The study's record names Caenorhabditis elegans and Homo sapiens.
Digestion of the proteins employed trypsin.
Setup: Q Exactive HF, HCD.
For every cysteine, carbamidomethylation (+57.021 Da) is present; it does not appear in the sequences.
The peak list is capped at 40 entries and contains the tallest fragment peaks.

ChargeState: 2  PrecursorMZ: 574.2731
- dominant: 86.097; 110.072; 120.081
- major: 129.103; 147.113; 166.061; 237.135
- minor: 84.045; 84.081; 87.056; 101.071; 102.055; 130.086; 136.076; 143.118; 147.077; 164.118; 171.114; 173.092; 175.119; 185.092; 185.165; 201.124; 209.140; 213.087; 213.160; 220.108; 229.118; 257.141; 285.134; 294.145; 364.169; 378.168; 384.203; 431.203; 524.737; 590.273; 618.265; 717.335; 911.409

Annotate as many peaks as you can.
y1 +Q (147.08), y2 +F (294.15), y3 +H (431.20), y7 (911.41), y8^2+ +H (524.74), b2 +VH (237.14), b3 +F (384.20), b6 +EGF (717.34), y5-NH3 (618.27), a2 (209.14), imm(E-H2O) (84.05), imm(Q) (101.07), imm(E) (102.06), imm(H) (110.07), imm(F) (120.08)

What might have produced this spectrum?
VHFEGFHFQ
Confidence: confident